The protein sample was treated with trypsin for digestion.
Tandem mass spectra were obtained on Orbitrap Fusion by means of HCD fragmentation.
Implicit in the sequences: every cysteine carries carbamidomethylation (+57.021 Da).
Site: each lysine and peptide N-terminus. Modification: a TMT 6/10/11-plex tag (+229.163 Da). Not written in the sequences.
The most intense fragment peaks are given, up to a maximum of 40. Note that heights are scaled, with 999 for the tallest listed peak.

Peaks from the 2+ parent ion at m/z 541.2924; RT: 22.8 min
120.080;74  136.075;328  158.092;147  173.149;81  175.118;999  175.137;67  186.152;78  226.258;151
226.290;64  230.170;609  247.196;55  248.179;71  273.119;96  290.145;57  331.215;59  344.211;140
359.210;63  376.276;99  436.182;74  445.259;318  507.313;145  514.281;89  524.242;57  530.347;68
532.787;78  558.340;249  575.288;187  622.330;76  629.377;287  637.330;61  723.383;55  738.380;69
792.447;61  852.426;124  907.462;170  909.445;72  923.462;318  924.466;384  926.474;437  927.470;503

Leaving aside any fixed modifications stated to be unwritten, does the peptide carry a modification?
No.

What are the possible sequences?
1. NTIAYDR (0.99)

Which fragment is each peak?
136.08 -> immonium Y, 158.09 -> y1-NH3, 175.12 -> y1, 230.17 -> cleaved tag, 273.12 -> y2-NH3, 290.15 -> y2, 344.21 -> b1, 436.18 -> y3-NH3, 445.26 -> b2, 524.24 -> y4, 530.35 -> a3, 532.79 -> prec-NH3²⁺, 558.34 -> b3, 629.38 -> b4, 637.33 -> y5, 738.38 -> y6, 792.45 -> b5, 907.46 -> b6

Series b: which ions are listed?
b1, b2, b3, b4, b5 and b6.

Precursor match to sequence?
theoretical_mz=541.2956; error=-5.9 ppm.